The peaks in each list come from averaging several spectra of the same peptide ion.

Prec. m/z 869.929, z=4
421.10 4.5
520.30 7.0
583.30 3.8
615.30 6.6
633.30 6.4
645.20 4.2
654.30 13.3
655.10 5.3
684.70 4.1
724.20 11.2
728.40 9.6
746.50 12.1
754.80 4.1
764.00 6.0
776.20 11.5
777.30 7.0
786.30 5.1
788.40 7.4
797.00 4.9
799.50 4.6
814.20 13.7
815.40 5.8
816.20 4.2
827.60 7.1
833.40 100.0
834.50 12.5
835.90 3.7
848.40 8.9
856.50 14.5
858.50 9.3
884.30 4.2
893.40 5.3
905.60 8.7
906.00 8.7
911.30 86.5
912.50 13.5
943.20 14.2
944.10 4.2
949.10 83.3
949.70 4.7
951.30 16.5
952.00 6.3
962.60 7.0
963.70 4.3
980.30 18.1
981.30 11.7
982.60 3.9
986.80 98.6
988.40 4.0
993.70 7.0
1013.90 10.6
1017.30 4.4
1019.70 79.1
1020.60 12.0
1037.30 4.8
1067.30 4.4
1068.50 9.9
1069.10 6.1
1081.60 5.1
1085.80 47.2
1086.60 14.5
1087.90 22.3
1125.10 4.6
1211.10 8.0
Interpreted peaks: 583.30 y5; 654.30 y6 +A; 884.30 y8 +ET; 951.30 y18^2; 1085.80 y21^2 +PGD; 724.20 y21^3; 776.20 y22^3 +R; 814.20 y23^3 +N; 833.40 y24^3 +G; 911.30 y26^3 +FS; 949.10 y27^3 +L; 986.80 y28^3 +I; 1019.70 y29^3 +V; 421.10 b4; 520.30 b5 +V; 633.30 b6 +I; 746.50 b7 +L; 893.40 b8 +F; 615.30 b6-H2O; 728.40 b7-H2O or y13^2; 1068.50 b21^2 or y30^3
Likeliest peptide: DTGFVILFSGNRPGDSSEAALEDTLETASLAHR
Certainty: 99%
Calculated mass: 3475.6856 Da
Matched intensity: 66%
Bond coverage: 13 of 32
Species: Schizosaccharomyces pombe
Stretches of unproven order: D1-F4, P13-D15, S16-L25, E26-T27, S29-R33

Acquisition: The analysed material came from Schizosaccharomyces pombe. Fragmentation by CID. Fragment masses are of low resolution, good to about 0.5 m/z.